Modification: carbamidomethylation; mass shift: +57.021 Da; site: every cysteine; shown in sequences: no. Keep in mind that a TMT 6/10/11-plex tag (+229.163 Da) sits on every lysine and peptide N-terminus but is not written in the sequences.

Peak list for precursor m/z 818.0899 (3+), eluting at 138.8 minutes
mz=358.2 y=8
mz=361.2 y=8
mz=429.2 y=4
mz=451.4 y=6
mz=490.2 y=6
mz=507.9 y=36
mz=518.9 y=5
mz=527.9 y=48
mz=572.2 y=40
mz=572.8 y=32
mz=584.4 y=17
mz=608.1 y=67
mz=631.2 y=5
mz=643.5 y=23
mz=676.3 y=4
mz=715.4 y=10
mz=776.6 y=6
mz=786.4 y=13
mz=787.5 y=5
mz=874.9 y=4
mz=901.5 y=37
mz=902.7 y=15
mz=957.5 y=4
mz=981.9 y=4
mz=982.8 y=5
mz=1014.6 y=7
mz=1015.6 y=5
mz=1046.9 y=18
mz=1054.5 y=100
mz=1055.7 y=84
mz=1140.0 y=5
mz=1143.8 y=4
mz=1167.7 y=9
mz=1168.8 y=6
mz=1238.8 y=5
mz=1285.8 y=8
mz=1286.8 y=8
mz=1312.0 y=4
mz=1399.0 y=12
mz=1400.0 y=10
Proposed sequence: QLLMADIEAALPGSHADEWR
How sure: 99%
Mass error: +2.4 ppm | Bonds covered: 13 of 19 | Species: Paratrimastix pyriformis | Neutral mass: 2451.248 Da | Specificity: one end was not made by the enzyme
Ions assigned: 358.2 [b1] | 361.2 [y2] | 490.2 [y3] | 507.9 [b7++] | 527.9 [y9++] | 584.4 [b3 or y10++] | 608.1 [b9++] | 643.5 [b10++] | 676.3 [y5] | 715.4 [b4] | 776.6 [y14++] | 786.4 [b5] | 787.5 [b5 M+1] | 901.5 [b6] | 902.7 [b6 M+1] | 957.5 [y8] | 981.9 [b17++] | 1014.6 [b7] | 1015.6 [b7 M+1] | 1046.9 [b18++] | 1054.5 [y9] | 1055.7 [y9 M+1] | 1143.8 [b8] | 1167.7 [y10] | 1168.8 [y10 M+1] | 1238.8 [y11] | 1285.8 [b10]

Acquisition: The biological source of the sample is Paratrimastix pyriformis. Sample details: material: cells; tmt channels: differential centrifugation subcellular fractions (LOPIT). Digested with trypsin. The peptide ions were fragmented by CID; the mass spectrometer was Orbitrap Fusion. Low-resolution MS/MS; allow 0.5 m/z on fragment masses.